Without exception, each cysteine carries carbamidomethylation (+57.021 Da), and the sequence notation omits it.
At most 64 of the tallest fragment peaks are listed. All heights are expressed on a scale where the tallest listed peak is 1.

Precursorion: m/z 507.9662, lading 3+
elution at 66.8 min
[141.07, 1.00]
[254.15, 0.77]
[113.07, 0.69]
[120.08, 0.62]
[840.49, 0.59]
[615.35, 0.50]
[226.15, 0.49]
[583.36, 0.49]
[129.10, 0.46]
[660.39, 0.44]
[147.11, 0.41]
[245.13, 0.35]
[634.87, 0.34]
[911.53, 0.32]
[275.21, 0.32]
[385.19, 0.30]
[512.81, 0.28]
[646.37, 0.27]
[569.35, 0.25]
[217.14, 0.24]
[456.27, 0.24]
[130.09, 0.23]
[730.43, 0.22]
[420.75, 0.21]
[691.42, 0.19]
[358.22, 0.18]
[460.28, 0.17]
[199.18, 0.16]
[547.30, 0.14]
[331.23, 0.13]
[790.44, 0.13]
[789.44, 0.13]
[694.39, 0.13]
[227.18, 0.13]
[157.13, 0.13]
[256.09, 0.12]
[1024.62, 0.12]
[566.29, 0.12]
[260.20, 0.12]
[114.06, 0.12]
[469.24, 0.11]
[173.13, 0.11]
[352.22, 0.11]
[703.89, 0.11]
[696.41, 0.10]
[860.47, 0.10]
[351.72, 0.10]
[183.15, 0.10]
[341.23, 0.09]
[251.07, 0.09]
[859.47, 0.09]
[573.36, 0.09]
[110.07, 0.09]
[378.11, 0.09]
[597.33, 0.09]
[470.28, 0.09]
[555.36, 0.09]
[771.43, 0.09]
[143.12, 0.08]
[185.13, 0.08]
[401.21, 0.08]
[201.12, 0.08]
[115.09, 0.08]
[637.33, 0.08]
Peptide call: [Carbamyl]-PLMLIAPKPQDKK (0.99)
Precursor mass error: +1.2 ppm; Intensity explained: 64%; Species: Homo sapiens; Neutral mass: 1520.877 Da
Fragment assignments:
[141.07, 1.00] "b1"
[254.15, 0.77] "b2"
[113.07, 0.69] "a1"
[120.08, 0.62] "?"
[840.49, 0.59] "y7"
[615.35, 0.50] "y5"
[226.15, 0.49] "a2"
[583.36, 0.49] "?"
[129.10, 0.46] "y1-H2O"
[660.39, 0.44] "?"
[147.11, 0.41] "y1"
[245.13, 0.35] "internal-LM"
[634.87, 0.34] "y11++"
[911.53, 0.32] "y8"
[275.21, 0.32] "y2"
[385.19, 0.30] "b3"
[512.81, 0.28] "y9++"
[646.37, 0.27] "?"
[569.35, 0.25] "y10++"
[217.14, 0.24] "internal-LM-CO"
[456.27, 0.24] "y8++"
[130.09, 0.23] "y1-NH3"
[730.43, 0.22] "?"
[420.75, 0.21] "y7++"
[691.42, 0.19] "y12++"
[358.22, 0.18] "internal-LML"
[460.28, 0.17] "?"
[199.18, 0.16] "internal-LI-CO"
[547.30, 0.14] "?"
[331.23, 0.13] "?"
[790.44, 0.13] "?"
[789.44, 0.13] "?"
[694.39, 0.13] "internal-PKPQDK"
[227.18, 0.13] "internal-LI"
[157.13, 0.13] "?"
[256.09, 0.12] "?"
[1024.62, 0.12] "y9"
[566.29, 0.12] "internal-PKPQD"
[260.20, 0.12] "?"
[114.06, 0.12] "?"
[469.24, 0.11] "internal-KPQD"
[173.13, 0.11] "?"
[352.22, 0.11] "?"
[703.89, 0.11] "?"
[696.41, 0.10] "?"
[860.47, 0.10] "?"
[351.72, 0.10] "?"
[183.15, 0.10] "?"
[341.23, 0.09] "?"
[251.07, 0.09] "?"
[859.47, 0.09] "?"
[573.36, 0.09] "?"
[110.07, 0.09] "?"
[378.11, 0.09] "?"
[597.33, 0.09] "y5-H2O"
[470.28, 0.09] "?"
[555.36, 0.09] "?"
[771.43, 0.09] "?"
[143.12, 0.08] "?"
[185.13, 0.08] "?"
[401.21, 0.08] "?"
[201.12, 0.08] "?"
[115.09, 0.08] "?"
[637.33, 0.08] "?"
Likely also present: LARLEFESLEALK (3+, m/z 506.96): b2 = 185.13, y2 = 260.20, y3 = 331.23, b3 = 341.23, y4 = 460.28, y5 = 573.36, b5 = 583.36, y6 = 660.39, b6 = 730.43, y7 = 789.44, b7 = 859.47

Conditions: Species: Homo sapiens. Sample details: strain: U2OS; treatment: untreated; time: 0 h; extract: His10-SUMO-2 conjugate purification (denaturing). The proteins had been digested by trypsin. Fragmented using HCD.